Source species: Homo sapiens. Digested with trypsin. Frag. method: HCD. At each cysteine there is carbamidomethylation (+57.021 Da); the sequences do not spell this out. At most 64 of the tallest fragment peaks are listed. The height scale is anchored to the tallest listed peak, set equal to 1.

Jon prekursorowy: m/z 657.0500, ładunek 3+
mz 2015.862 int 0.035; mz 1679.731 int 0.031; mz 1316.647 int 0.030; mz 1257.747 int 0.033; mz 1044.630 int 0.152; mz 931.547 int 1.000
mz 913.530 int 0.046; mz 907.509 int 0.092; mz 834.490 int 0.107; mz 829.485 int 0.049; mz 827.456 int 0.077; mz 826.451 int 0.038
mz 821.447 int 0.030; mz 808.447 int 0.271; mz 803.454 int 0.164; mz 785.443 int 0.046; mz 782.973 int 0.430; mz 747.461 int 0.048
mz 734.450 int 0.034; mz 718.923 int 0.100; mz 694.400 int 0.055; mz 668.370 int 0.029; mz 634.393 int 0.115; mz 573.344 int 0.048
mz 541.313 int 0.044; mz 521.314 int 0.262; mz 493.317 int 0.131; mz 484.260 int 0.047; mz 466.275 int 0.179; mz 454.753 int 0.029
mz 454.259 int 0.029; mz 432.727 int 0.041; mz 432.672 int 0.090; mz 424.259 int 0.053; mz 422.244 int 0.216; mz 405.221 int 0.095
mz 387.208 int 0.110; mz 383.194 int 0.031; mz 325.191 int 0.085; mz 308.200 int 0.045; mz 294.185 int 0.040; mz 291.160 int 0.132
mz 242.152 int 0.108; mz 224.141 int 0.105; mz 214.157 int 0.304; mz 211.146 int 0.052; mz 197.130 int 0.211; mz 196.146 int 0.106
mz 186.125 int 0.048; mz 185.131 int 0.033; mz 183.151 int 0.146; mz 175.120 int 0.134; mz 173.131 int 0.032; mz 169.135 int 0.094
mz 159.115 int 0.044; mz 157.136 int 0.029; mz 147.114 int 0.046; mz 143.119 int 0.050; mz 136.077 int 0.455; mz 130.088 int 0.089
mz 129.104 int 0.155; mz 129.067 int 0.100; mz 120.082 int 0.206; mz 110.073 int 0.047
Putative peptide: QIYPPINVLPSLSRLMK, 90%
Mods: none | Formula: C91H153N23O23S | Monoisotopic mass: 1968.1230 Da | Intensity explained: 69% | Bonds covered: 10 of 16
Marked peaks:
147.114: y1
747.461: y6
834.490: y7
931.547: y8
466.275: y8(2+)
1044.630: y9
1257.747: y11
734.450: y13(2+)
782.973: y14(2+)
242.152: b2
405.221: b3
826.451: b7
129.104: y1-H2O
130.088: y1-NH3
913.530: y8-H2O
224.141: b2-H2O
387.208: b3-H2O
484.260: b4-H2O
694.400: b6-H2O
808.447: b7-H2O
907.509: b8-H2O
214.157: a2
183.151: internal PI-CO
211.146: internal PI
308.200: internal PPI
325.191: internal PIN
422.244: internal PPIN
424.259: internal PINV
521.314: internal PPINV
541.313: internal PSLSR
634.393: internal PPINVL
136.077: immonium Y